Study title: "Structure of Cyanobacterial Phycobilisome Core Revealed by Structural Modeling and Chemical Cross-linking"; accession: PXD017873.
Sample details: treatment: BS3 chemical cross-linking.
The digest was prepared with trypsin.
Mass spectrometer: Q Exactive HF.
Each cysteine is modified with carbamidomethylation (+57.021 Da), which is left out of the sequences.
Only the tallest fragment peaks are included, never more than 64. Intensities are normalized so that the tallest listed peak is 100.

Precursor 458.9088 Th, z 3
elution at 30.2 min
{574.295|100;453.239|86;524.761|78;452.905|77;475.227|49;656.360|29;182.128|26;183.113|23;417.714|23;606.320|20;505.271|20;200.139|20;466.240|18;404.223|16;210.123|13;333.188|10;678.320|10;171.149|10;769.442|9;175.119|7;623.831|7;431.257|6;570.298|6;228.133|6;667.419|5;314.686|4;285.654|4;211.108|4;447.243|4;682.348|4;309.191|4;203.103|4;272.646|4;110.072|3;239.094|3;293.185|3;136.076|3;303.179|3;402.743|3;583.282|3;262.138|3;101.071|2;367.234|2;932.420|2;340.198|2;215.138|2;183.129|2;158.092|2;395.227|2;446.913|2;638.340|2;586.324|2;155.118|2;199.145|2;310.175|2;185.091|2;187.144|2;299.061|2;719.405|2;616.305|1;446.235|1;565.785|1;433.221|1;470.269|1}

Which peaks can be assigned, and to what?
574.295: y10^2+
453.239: p-18^3+ isotope
524.761: y9^2+
452.905: p-18^3+
475.227: y8^2+
417.714: y7^2+
200.139: a2
466.240: y4
210.123: b2-18
678.320: y6
171.149: int(VV-28)
175.119: y1
623.831: y11^2+
228.133: b2
211.108: b2-17
309.191: b3-18
136.076: imm Y
303.179: y3
101.071: a1
932.420: y8-17
340.198: b6-18^2+
158.092: y1-17
199.145: int(VV)
310.175: b3-17
446.235: b8-18^2+
565.785: y10-17^2+
470.269: int(VVDR)

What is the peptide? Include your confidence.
{"QVVVDRPDYAGR": "almost certain, 99%"}

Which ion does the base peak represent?
At m/z 574.295: y10^2+, corresponding to the last 10 residues (VVDRPDYAGR), charge 2+.